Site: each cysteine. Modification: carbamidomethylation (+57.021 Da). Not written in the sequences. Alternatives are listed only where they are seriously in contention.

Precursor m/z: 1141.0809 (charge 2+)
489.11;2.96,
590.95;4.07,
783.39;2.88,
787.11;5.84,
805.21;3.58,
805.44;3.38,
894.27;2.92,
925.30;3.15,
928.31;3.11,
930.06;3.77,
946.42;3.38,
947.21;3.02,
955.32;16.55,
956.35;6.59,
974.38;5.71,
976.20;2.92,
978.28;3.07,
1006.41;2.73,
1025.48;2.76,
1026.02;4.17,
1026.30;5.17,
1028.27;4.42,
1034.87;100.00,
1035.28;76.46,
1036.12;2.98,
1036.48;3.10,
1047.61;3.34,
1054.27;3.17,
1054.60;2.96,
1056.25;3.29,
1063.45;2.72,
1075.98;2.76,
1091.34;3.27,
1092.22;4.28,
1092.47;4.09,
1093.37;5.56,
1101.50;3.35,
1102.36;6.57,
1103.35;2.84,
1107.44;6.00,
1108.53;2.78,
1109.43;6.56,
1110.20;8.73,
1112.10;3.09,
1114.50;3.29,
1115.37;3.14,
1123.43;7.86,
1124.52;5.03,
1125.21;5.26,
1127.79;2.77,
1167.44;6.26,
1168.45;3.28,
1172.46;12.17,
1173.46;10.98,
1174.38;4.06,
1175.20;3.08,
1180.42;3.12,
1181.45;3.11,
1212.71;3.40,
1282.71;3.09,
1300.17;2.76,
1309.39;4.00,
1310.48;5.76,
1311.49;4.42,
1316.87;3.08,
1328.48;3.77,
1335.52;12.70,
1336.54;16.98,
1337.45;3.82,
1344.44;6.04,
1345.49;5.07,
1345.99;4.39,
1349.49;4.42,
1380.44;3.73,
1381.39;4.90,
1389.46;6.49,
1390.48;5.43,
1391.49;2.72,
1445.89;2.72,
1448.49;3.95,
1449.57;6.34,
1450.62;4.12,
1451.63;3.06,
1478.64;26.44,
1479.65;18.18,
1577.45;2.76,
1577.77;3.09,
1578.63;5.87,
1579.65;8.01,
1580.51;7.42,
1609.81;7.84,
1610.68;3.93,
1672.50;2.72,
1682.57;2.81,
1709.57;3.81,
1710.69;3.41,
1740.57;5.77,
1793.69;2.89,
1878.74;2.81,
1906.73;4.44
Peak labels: 489.11 y5; 805.21 a8; 928.31 b9-18; 946.42 b9; 955.32 y9-18; 1091.34 b10-18; 1101.50 y10; 1109.43 b10; 1172.46 y11; 1173.46 y11 M+1; 1180.42 b11; 1335.52 y12; 1577.77 y14
Peptide candidates: {"TMATGEIELYAQEIEILSAAK": "90%"}
Modified residues: none; Chemical formula: C100H165N23O35S; Monoisotopic mass: 2280.1559 Da; Explained intensity: 13%; Observed mass: 2280.147 Da; Residues whose order the peaks leave open: T1-I7, E8-L9, Q12-I16, L17-K21

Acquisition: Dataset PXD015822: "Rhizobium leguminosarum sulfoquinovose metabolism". Taxonomy: Rhizobium cf. leguminosarum. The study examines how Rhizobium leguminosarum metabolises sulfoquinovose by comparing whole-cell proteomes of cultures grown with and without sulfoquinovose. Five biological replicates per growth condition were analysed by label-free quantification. Sample details: material: whole cell lysate; treatment: sulfoquinovose. The protease here was trypsin. Measured on LTQ Orbitrap Elite (CID). Fragment tolerance: 0.5 m/z.